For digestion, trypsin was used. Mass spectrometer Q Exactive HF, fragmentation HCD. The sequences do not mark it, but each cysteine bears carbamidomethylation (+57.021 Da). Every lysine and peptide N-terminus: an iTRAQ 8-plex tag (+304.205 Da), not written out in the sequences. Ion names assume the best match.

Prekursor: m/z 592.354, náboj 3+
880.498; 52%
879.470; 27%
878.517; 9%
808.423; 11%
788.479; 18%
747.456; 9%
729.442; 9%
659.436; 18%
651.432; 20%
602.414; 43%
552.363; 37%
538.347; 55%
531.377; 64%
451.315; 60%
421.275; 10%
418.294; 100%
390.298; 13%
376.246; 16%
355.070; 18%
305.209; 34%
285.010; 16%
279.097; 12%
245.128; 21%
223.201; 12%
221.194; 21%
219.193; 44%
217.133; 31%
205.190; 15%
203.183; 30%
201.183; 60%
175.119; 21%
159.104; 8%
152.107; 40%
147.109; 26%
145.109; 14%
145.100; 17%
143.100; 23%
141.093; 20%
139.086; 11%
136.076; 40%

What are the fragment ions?
451.315 -> y1+ +K | 538.347 -> y2+ +S | 651.432 -> y3+ +I | 418.294 -> b1+ +I | 531.377 -> b2+ +L | 602.414 -> b3+ +A | 880.498 -> b5+ +YD | 878.517 -> y5-NH3+ | 390.298 -> a1+ | 217.133 -> internal-PF-CO | 245.128 -> internal-PF | 279.097 -> internal-YD | 136.076 -> Imm-Y | 305.209 -> cleaved tag

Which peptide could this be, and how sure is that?
1. ILAYDPFISK, 0.99

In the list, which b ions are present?
b1, b2, b3 and b5.